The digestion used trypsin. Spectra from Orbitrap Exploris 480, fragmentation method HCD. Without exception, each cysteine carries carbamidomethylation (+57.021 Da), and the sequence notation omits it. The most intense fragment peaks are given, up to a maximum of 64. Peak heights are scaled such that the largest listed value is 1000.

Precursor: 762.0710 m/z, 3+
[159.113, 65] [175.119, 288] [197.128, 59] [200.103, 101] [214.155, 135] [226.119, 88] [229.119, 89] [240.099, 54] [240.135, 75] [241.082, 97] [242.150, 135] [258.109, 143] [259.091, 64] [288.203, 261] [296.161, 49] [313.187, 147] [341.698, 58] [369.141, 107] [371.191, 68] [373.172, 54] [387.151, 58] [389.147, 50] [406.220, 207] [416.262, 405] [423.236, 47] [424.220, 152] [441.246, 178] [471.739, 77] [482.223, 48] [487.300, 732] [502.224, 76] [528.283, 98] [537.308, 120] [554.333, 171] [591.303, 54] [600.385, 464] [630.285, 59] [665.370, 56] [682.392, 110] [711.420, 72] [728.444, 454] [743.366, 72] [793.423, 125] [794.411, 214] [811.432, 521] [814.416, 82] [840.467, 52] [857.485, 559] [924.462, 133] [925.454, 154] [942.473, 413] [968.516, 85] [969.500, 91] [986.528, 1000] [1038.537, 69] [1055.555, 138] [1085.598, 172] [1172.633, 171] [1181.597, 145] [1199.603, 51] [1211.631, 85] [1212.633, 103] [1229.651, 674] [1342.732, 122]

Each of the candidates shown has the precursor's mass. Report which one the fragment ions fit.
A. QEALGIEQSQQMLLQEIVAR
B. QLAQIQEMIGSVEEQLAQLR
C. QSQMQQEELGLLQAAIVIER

B, sequence QLAQIQEMIGSVEEQLAQLR.

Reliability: confident
Peak annotations: 986.528 y8, 487.300 y4, 1229.651 y11, 857.485 y7, 811.432 b7, 600.385 y5, 728.444 y6, 942.473 b8, 416.262 y3, 175.119 y1, 288.203 y2, 794.411 b7-NH3, 441.246 b4, 1085.598 y9, 1172.633 y10, 554.333 b5, 925.454 b8-NH3, 424.220 b4-NH3, 313.187 b3, 1181.597 b11-H2O, 258.109 int QE, 1055.555 b9, 242.150 b2, 214.155 a2, 924.462 b8-H2O, 793.423 b7-H2O, 1342.732 y12, 537.308 b5-NH3, 682.392 b6, 369.141 int EEQ-H2O, 1212.633 y11-NH3, 200.103 int AQ, 241.082 int EE-H2O, 969.500 y8-NH3, 229.119 int VE, 1211.631 y11-H2O, 968.516 y8-H2O, 711.420 y6-NH3, 1038.537 b9-NH3, 371.191 int IQE, 259.091 int EE, 387.151 int EEQ, 665.370 b6-NH3, 240.099 int QE-H2O, 373.172 int GSVE, 1199.603 b11, 389.147 int QEM, 296.161 b3-NH3, 423.236 b4-H2O